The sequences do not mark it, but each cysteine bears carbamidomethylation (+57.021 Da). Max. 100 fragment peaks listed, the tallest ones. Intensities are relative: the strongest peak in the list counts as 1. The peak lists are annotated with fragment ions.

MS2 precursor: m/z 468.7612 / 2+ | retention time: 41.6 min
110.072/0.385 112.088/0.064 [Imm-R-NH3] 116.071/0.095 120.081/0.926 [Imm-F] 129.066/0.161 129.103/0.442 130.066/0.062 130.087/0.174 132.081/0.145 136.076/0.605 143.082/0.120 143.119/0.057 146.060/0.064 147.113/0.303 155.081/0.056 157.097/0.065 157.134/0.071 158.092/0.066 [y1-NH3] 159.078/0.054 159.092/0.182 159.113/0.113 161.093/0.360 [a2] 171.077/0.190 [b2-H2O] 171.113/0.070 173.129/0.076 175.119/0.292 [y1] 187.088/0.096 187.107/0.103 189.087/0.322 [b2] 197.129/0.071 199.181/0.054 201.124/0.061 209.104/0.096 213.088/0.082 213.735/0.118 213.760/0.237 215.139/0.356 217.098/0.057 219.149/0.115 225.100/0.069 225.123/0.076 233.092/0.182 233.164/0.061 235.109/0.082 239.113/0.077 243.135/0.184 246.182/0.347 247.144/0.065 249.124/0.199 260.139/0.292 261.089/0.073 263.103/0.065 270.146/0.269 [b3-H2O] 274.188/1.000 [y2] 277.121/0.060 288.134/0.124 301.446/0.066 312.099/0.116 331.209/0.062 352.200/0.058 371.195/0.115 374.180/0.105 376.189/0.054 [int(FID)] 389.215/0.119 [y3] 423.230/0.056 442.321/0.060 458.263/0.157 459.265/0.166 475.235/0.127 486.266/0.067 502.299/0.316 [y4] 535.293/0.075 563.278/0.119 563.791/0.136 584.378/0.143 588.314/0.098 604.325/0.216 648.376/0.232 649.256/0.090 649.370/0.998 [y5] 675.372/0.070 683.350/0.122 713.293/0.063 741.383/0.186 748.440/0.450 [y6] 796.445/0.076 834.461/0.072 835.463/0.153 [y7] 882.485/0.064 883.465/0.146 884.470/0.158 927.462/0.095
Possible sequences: {"TSVFIDVR": "99%"}
Elemental formula: C42H69N11O13
Calculated mass: 935.5076 Da
Precursor error: +0.2 ppm
Matched intensity: 36%
Bond coverage: 7 of 7
Source protein: Low-density lipoprotein receptor-related protein 2 (lrp2b, A0A8M9Q8X3)
Species: Danio rerio
Observed mass: 935.508 Da

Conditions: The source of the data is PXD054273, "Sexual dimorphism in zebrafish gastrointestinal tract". The sample under study is from Danio rerio. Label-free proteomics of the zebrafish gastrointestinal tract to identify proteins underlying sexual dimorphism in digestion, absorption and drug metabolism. Conditions of this sample: material: gastrointestinal tract. The sample was digested using trypsin. Note that the data were acquired on Q Exactive HF with HCD fragmentation.